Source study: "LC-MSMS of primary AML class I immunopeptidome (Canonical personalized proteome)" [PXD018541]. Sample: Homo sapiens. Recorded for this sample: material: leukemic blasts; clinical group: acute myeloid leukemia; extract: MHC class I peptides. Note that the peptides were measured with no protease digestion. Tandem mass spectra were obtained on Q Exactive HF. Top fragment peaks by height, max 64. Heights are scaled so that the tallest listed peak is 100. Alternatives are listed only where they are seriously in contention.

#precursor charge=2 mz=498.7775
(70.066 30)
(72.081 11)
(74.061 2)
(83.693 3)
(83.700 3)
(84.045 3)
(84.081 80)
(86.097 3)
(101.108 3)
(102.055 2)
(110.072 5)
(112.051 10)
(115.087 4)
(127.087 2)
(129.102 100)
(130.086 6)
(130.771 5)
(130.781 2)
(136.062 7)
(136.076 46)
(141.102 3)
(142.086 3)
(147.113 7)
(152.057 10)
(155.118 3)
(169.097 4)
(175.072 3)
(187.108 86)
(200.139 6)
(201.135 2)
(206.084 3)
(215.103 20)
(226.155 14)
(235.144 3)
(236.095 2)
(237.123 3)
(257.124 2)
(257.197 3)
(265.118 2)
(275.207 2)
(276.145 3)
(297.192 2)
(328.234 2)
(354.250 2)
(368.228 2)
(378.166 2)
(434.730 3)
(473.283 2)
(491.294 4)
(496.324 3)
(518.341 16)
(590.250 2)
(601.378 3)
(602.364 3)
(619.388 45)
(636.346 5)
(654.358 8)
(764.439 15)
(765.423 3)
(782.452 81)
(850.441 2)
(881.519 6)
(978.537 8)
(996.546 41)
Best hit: DVYTSRKK (99%)
Modified residues: none; Precursor error: +0.5 ppm; Explained intensity: 77%; Cleavages seen: 6 of 7; Protein match: DCC-interacting protein 13-alpha (APPL1, Q9UKG1); Protein positions: 166-173; Protein's organism: Homo sapiens; Order not shown by the fragments: S5-R6
Annotation: {"72.081": "V immonium", "74.061": "T immonium", "84.081": "K-NH3 immonium", "101.108": "K immonium", "129.102": "y1-H2O", "130.086": "y1-NH3", "136.076": "Y immonium", "147.113": "y1", "187.108": "a2", "215.103": "b2", "237.123": "int(YT-CO)", "257.197": "y2-H2O", "265.118": "int(YT)", "275.207": "y2", "378.166": "b3", "473.283": "int(TSRK)", "518.341": "y4", "601.378": "y5-H2O", "602.364": "y5-NH3", "619.388": "y5", "764.439": "y6-H2O", "765.423": "y6-NH3", "782.452": "y6", "850.441": "b7", "881.519": "y7", "996.546": "parent"}